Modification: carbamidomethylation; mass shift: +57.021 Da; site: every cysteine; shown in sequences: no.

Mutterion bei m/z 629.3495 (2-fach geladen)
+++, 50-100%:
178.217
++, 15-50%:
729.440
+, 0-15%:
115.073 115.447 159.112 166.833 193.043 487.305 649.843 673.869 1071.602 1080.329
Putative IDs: {"SVDQVK(+114.04)AQLR": "90%"}
Elemental formula: C52H92N18O18 | Monoisotopic mass: 1256.6837 Da | Share of listed intensity explained: 27% | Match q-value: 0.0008 | Source protein: Beta-1,4-glucuronyltransferase 1 (B4GAT1, O43505) | Organism: Homo sapiens | Measured neutral mass: 1256.684 Da
Fragment matches: 487.31 y4; 729.44 y5; 1071.60 y8; 159.11 a2

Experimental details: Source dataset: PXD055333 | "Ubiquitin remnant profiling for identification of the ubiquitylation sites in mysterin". Biological source: Homo sapiens. Experimental condition: strain: HEK293T; material: cells; extract: K-ε-GG ubiquitin remnant peptide enrichment. Digestion of the proteins employed trypsin. Instrument: Orbitrap Fusion Lumos; fragmentation: HCD.